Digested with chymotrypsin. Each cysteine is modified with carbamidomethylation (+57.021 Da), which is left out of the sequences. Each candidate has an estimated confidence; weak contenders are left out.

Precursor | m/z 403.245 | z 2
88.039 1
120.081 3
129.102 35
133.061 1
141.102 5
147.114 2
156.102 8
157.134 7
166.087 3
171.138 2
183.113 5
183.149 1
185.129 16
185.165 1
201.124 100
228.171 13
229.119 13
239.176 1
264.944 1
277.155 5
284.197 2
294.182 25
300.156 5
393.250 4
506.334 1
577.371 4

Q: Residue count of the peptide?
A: A total of 7 residues.

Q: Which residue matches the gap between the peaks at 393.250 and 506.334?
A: The match is leucine or isoleucine (L/I): gap 113.084, residue mass 113.084.

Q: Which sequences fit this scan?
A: DIALVKF
Reliability: 99%

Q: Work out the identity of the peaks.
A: 201.124 = a2; 294.182 = y2; 185.129 = IA internal; 228.171 = VK internal; 229.119 = b2; 157.134 = IA-CO internal; 277.155 = y2-NH3; 300.156 = b3; 393.250 = y3; 577.371 = y5; 166.087 = y1; 120.081 = imm. F; 284.197 = ALV internal; 88.039 = a1; 506.334 = y4

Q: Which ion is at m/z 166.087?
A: The annotation at m/z 166.087 is y1, which stands for the last residue (F), charge 1+.

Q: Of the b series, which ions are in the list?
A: b2 and b3.

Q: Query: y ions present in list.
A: y1, y2, y3, y4 and y5.

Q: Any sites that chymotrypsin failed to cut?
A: Count: 1. Location: after L4.